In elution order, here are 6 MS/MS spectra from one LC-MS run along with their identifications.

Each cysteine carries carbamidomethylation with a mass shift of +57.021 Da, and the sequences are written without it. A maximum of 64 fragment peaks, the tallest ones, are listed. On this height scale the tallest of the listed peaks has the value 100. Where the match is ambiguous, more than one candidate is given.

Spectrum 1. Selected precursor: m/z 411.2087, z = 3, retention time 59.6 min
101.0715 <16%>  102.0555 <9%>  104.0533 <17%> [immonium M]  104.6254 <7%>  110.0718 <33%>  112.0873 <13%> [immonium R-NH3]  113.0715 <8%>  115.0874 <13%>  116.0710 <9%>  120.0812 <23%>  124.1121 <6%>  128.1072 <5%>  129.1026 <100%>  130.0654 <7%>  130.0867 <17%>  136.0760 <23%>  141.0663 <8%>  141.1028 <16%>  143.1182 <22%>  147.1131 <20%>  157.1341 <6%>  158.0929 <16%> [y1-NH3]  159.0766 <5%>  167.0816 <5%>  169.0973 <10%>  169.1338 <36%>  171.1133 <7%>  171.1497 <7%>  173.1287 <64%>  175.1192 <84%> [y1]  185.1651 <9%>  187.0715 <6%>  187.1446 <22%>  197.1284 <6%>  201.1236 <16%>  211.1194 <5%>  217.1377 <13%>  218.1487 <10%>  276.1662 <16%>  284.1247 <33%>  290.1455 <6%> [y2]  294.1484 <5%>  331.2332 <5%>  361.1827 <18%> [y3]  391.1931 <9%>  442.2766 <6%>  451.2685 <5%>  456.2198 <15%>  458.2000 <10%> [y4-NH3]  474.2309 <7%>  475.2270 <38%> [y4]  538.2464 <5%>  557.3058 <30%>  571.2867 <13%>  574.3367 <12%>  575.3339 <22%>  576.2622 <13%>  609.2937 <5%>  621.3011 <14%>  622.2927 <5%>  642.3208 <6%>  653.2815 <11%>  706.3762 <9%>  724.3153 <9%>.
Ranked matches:
1) MKPADLTNADR [0.99]
Chemical formula: C50H86N16O18S; Cleavages seen: 4 of 10; Organism: Bordetella bronchiseptica; Order not fixed by the main ion series: M1-T7

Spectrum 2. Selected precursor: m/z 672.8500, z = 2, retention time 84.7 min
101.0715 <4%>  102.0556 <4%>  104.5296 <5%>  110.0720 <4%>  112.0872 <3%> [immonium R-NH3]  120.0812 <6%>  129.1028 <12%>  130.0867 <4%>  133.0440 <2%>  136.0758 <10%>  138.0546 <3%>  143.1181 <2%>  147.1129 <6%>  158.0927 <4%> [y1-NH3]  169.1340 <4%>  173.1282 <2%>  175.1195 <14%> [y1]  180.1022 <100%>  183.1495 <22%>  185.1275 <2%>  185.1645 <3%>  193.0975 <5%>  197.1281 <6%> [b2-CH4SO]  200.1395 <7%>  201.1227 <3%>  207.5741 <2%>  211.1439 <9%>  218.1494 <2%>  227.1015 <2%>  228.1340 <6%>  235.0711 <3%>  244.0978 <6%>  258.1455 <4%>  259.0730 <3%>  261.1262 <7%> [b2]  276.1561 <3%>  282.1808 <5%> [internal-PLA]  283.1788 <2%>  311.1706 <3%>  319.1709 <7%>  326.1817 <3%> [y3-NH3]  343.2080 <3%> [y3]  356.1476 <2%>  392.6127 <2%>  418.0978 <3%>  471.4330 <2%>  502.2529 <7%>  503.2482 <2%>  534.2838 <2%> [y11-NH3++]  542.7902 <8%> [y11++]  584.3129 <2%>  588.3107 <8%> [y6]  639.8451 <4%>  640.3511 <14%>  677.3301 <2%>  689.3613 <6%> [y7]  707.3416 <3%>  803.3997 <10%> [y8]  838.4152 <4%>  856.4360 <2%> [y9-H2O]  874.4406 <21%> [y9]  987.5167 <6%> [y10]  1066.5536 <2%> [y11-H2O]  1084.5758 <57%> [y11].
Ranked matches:
1) LM(ox)PLANTSASPAR [0.99]
Chemical formula: C56H97N17O19S; Cleavages seen: 8 of 12; Organism: Bordetella bronchiseptica; Order not fixed by the main ion series: L1-M2, S8-S10, P11-A12

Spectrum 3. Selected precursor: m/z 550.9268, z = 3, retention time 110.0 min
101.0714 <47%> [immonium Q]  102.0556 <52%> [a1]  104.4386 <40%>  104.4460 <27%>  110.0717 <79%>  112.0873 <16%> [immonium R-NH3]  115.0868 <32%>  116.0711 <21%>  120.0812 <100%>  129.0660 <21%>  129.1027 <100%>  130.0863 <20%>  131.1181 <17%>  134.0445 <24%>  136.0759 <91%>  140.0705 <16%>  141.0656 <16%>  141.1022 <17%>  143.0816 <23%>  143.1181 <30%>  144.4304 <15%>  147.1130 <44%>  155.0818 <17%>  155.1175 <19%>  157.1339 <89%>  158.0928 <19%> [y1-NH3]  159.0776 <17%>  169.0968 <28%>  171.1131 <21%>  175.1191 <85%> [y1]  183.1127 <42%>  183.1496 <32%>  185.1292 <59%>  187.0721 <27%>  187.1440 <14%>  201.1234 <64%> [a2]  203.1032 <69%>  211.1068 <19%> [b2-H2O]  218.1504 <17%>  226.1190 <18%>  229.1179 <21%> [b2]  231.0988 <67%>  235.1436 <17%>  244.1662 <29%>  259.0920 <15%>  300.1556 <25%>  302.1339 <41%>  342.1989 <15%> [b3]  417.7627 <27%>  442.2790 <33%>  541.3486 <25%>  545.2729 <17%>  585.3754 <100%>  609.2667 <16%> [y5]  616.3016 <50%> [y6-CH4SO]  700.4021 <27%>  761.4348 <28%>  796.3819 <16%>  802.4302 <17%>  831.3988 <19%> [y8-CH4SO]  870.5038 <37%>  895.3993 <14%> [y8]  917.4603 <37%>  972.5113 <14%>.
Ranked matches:
1) EVLGEEVSQADM(ox)ATR [0.90]
Chemical formula: C66H111N19O28S; Cleavages seen: 5 of 14; Organism: Bordetella bronchiseptica; Order not fixed by the main ion series: E1-V2, G4-V7, S8-A10, D11-T14

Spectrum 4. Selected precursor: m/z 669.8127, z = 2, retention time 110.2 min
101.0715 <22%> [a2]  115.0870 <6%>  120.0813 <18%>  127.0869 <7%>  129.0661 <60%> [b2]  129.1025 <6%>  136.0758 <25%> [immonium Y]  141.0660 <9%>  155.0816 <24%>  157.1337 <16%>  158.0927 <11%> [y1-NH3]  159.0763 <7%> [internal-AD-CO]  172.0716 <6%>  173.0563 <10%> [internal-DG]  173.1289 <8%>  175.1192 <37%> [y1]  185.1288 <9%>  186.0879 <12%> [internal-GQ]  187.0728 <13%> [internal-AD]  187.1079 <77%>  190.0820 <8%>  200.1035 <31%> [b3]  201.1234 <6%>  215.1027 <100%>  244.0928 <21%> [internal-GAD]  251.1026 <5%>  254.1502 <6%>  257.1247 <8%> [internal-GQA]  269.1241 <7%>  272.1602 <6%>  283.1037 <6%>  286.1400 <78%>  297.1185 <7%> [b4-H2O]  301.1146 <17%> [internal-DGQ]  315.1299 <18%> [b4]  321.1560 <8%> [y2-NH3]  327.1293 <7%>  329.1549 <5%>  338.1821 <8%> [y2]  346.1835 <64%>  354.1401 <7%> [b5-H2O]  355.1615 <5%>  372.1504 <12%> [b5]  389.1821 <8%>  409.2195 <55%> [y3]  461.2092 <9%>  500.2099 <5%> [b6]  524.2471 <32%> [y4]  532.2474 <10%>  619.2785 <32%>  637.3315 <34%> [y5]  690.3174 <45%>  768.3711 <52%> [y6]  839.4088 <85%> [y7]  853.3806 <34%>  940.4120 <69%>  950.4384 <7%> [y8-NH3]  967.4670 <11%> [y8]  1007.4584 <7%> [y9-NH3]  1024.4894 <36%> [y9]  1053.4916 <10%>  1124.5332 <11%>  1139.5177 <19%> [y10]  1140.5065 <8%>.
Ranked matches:
1) AGADGQAMIDAYR [0.90]
Chemical formula: C55H87N17O20S; Cleavages seen: 11 of 12; Organism: Bordetella bronchiseptica; Order not fixed by the main ion series: A1-G2

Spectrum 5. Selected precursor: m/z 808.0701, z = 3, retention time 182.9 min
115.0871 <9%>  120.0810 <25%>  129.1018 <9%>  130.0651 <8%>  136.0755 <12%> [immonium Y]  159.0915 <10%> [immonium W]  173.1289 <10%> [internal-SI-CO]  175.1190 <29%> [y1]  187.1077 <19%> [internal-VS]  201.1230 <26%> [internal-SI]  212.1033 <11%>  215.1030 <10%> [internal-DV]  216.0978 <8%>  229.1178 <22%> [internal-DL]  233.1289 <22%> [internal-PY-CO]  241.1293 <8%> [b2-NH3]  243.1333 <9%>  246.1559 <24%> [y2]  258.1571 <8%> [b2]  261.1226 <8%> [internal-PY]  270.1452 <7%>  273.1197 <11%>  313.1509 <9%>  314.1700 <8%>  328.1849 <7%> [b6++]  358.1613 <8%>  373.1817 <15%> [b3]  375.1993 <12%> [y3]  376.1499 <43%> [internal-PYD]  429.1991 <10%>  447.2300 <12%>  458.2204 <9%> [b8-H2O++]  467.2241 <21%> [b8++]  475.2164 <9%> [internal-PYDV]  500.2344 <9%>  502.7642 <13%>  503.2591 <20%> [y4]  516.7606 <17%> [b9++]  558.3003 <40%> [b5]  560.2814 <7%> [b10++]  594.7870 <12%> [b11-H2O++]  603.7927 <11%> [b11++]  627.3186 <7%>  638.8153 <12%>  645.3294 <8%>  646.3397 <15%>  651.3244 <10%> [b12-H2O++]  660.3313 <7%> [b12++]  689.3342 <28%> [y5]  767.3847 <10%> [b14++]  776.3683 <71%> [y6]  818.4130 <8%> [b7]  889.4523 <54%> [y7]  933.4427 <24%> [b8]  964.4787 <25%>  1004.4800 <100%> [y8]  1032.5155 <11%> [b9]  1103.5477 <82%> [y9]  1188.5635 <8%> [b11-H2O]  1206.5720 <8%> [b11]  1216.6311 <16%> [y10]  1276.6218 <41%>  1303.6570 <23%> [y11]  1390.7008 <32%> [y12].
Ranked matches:
1) TRDGKPYDVSSIVDLSWQEAR [0.99]
Chemical formula: C105H164N30O36; Cleavages seen: 18 of 20; Organism: Bordetella bronchiseptica; Order not fixed by the main ion series: T1-R2, G4-K5

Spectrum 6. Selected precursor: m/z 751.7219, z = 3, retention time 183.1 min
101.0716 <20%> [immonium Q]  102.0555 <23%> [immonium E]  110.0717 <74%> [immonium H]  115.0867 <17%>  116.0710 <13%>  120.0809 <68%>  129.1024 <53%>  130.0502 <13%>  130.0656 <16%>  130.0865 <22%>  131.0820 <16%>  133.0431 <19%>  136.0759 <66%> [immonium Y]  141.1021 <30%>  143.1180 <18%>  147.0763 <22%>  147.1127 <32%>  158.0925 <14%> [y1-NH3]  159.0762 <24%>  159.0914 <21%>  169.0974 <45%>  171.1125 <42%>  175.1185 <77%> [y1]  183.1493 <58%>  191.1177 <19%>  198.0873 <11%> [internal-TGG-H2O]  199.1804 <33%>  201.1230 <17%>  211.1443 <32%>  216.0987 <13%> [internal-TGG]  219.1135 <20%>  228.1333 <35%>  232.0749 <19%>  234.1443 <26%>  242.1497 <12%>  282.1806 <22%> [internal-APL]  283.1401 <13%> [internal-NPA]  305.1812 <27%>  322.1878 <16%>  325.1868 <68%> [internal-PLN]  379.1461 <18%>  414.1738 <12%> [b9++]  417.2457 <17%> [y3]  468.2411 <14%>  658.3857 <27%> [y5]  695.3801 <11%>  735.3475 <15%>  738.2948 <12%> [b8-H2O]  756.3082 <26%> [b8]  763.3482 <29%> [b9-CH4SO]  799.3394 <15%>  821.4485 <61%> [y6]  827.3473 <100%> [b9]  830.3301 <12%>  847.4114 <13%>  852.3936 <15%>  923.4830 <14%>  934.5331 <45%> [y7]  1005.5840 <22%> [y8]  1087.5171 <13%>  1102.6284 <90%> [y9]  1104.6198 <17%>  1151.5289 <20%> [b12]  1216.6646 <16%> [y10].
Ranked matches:
1) HAM(ox)ANTGGAPLNPALYLQLER [0.99]
Chemical formula: C98H157N29O30S; Cleavages seen: 10 of 20; Organism: Bordetella bronchiseptica; Order not fixed by the main ion series: H1-G8, P10-L11, L17-Q18, L19-E20
Another precursor seems to contribute: LGGTCAFVDAEHALDVQYASK (3+, m/z 751.36): 147.1127 [y1] | 171.1125 [b2] | 228.1333 [b3] | 234.1443 [y2] | 305.1812 [y3] | 468.2411 [y4] | 923.4830 [y8]

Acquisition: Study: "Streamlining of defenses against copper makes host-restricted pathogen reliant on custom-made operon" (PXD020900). Organism(s): Bordetella bronchiseptica. Digestion enzyme: trypsin. Mass spectrometer used: Q Exactive.